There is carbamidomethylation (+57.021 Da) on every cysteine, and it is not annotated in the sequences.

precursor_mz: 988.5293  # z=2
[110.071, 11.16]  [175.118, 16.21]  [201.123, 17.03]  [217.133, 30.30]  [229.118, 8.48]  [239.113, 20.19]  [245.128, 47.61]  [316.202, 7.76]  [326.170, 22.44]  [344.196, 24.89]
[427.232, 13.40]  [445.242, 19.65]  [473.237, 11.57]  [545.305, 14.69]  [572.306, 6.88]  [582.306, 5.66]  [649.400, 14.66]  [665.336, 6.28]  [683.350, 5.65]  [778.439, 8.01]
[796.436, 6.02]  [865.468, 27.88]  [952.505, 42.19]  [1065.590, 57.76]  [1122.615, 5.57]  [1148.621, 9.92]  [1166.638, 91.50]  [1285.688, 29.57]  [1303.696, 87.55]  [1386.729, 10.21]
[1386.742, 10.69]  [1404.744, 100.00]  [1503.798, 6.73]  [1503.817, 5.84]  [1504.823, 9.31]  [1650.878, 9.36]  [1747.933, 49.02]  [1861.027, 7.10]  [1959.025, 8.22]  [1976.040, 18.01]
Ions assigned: {"175.118": "y(1) +R", "649.400": "y(5)", "778.439": "y(6) +E", "865.468": "y(7) +S", "952.505": "y(8) +S", "1065.590": "y(9) +L", "1166.638": "y(10) +T", "1303.696": "y(11) +H", "1404.744": "y(12) +T", "1503.817": "y(13) +V", "1650.878": "y(14) +F", "1747.933": "y(15) +P", "1861.027": "y(16) +L", "229.118": "b(2) +DL", "326.170": "b(3) +P", "473.237": "b(4) +F", "572.306": "b(5) +V", "1148.621": "y(10)-H2O", "1285.688": "y(11)-H2O", "1386.742": "y(12)-H2O", "201.123": "a(2)", "445.242": "a(4)", "1976.040": "parent", "217.133": "internal-PF-CO", "239.113": "internal-TH", "245.128": "internal-PF", "344.196": "internal-PFV", "582.306": "internal-PFVTH", "683.350": "internal-PFVTHT", "110.071": "Imm-H", "1504.823": "y(13) iso1"}
First choice: DLPFVTHTLSSEFTILR (high, 99%)
Formula: C91H142N22O27 | Monoisotopic mass: 1975.0415 Da | Precursor error: +1.3 ppm | Matched intensity: 91% | Bond coverage: 13 of 16 | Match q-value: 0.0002 | Stretches of unproven order: F13-L16

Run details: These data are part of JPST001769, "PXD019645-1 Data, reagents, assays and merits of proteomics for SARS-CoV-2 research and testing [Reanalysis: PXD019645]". Proteins were digested with trypsin. Acquisition instrument: Orbitrap Fusion Lumos.